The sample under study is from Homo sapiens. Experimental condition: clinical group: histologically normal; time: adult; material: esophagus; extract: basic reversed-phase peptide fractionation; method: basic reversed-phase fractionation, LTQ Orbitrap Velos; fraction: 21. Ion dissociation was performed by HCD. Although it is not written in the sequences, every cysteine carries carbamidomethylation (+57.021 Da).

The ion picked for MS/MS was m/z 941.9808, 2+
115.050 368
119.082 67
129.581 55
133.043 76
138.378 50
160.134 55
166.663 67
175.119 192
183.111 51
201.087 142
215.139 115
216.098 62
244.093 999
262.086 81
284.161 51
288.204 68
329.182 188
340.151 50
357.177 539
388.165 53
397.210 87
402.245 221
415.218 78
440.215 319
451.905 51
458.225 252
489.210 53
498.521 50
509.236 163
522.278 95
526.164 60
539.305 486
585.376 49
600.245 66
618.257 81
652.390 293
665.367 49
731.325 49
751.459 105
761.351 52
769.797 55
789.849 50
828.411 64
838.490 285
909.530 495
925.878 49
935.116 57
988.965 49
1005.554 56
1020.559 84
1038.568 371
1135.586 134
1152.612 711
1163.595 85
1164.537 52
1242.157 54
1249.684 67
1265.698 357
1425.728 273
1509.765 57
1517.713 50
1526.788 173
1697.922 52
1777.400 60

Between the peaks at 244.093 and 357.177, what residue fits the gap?
The gap is 113.084, which matches leucine or isoleucine (L/I), residue mass 113.084.

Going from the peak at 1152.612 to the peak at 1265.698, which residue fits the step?
Observed difference: 113.086. Matching residue: leucine or isoleucine (L/I). Residue mass: 113.084.

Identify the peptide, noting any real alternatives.
[+43.0058]-AELTCLNEASVLHNLR (prob. 0.99)

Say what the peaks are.
b(1) = 115.05 | Imm-C(cam) = 133.04 | y(1) = 175.12 | EA internal = 201.09 | LT internal = 215.14 | a(2) = 216.10 | b(2) = 244.09 | TC internal = 262.09 | y(2) = 288.20 | a(3) = 329.18 | b(3) = 357.18 | CLN internal = 388.17 | y(3) = 402.25 | b(4)-H2O = 440.22 | b(4) = 458.23 | TCLN internal = 489.21 | y(4)-NH3 = 522.28 | y(4) = 539.31 | b(5)-H2O = 600.25 | b(5) = 618.26 | y(5) = 652.39 | y(6) = 751.46 | y(7) = 838.49 | y(8) = 909.53 | y(9)-H2O = 1020.56 | y(9) = 1038.57 | y(10)-NH3 = 1135.59 | y(10) = 1152.61 | y(11) = 1265.70 | y(12) = 1425.73 | y(13) = 1526.79

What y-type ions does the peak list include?
y1, y2, y3, y4, y5, y6, y7, y8, y9, y10, y11, y12 and y13.